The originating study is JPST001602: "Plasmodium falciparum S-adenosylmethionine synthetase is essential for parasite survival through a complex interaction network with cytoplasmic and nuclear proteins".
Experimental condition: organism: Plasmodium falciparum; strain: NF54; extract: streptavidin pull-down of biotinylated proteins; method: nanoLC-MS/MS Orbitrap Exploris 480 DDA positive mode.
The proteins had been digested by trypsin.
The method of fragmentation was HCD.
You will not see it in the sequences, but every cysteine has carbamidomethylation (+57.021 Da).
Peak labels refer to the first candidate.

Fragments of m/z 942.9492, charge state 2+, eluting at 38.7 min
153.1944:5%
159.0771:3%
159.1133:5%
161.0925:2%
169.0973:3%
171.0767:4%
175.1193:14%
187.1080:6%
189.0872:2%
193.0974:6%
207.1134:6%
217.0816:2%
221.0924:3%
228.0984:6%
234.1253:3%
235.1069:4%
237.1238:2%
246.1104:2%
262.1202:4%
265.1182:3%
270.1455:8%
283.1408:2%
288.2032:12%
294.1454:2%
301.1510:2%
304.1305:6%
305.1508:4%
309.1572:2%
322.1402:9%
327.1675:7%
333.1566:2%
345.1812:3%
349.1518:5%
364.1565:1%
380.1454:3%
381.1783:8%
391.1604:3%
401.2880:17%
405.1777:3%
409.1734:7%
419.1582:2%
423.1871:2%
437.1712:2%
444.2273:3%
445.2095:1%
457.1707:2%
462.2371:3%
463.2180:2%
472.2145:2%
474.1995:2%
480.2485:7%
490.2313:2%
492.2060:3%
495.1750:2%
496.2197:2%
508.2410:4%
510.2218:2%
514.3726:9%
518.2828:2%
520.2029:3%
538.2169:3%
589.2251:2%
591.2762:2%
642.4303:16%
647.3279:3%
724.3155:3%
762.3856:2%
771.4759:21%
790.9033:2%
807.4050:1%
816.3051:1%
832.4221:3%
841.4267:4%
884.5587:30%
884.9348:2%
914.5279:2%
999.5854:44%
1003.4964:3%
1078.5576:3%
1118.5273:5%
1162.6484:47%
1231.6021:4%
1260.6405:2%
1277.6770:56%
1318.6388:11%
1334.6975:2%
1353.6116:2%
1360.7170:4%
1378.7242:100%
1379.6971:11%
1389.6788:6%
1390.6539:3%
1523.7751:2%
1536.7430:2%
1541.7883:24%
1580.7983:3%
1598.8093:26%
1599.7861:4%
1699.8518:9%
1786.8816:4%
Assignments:
207.11  a(2)+
235.11  b(2)+
349.15  b(3)+
496.22  b(4)+
518.28  y(4)+
647.33  y(5)+
1003.50  y(8)+
1118.53  y(9)+
1231.60  y(10)+
1318.64  y(11)+
1389.68  y(12)+
1536.74  y(13)+
Candidate peptides:
#1 SFNFASLDENIEEEIK (90%)
Calculated monoisotopic mass: 1883.8789 Da; Cleavages seen: 9 of 15; Residues the ladder does not order: S1-F2, E9-I11, E13-K16